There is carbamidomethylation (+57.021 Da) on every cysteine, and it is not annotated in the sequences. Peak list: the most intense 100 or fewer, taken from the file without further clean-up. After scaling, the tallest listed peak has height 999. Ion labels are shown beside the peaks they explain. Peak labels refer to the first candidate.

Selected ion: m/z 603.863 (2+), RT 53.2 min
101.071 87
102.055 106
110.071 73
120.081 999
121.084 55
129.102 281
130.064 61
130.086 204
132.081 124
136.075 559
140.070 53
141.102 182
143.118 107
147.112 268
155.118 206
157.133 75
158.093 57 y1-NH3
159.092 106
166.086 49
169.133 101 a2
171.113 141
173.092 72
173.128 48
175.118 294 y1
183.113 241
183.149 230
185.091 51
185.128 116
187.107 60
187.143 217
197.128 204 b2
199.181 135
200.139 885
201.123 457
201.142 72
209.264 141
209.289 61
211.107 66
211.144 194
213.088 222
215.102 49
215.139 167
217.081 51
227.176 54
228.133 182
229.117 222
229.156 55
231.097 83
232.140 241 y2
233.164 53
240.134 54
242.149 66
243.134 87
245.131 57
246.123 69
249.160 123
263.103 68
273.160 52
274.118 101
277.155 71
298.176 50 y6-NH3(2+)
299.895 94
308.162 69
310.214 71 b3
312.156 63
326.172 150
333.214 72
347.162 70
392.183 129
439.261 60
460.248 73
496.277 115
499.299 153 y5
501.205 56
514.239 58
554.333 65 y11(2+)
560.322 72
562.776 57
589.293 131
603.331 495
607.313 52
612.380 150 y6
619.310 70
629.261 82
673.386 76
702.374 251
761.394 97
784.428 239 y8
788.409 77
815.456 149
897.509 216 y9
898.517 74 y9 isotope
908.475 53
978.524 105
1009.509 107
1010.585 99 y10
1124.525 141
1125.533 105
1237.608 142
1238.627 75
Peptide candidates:
#1 VPLLGDIPGLGR	90%
Elemental formula: C55H95N15O15
Theoretical neutral mass: 1205.7132 Da
Matched intensity: 14%
Bond coverage: 8 of 11

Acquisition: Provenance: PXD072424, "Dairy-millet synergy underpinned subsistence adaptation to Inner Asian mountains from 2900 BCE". Cleaved with trypsin. Instrument used: Q Exactive HF.